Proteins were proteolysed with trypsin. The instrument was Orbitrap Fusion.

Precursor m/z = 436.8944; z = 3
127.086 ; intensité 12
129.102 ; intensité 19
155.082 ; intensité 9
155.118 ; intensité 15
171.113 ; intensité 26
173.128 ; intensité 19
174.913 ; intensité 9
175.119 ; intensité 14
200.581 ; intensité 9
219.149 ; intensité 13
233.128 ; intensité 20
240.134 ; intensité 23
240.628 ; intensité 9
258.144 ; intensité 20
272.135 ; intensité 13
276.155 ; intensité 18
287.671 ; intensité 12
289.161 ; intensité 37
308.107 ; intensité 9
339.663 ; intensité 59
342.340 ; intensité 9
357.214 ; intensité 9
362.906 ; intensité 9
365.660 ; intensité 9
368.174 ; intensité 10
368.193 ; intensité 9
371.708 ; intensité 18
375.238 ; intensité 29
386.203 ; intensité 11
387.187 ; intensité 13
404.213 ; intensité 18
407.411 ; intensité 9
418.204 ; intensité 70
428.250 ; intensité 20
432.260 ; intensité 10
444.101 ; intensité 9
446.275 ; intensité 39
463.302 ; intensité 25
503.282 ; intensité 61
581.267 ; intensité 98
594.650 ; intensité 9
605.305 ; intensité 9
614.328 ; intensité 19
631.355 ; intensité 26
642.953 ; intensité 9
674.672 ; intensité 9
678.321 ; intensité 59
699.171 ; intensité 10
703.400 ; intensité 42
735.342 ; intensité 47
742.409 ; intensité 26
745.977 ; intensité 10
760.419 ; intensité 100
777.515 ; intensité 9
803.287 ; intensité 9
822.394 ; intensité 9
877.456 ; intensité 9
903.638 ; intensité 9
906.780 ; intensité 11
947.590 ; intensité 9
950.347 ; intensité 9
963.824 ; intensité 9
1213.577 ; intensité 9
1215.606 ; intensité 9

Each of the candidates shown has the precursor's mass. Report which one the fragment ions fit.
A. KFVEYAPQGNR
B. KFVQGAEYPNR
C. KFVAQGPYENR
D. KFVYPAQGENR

C. For the b and y ions, the match counts are 3 for A, 6 for B, 12 for C and 4 for D.

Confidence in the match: 0.99
Explained peaks: y1 at 175.119, y2 at 289.161, y3 at 418.204, y4 at 581.267, y5 at 678.321, y5^2+ at 339.663, y6 at 735.342, y6^2+ at 368.174, b3 at 375.238, b4 at 446.275, b5^2+ at 287.671, b6 at 631.355, y2-NH3 at 272.135, b6-NH3 at 614.328, internal-GP-CO at 127.086, internal-GP at 155.082
Further peaks fit a co-eluting peptide: LGSIVQEK [z=2] - b2 at 171.113, b3 at 258.144, y2 at 276.155, y3 at 404.213, y4 at 503.282, y6 at 703.400, y7 at 760.419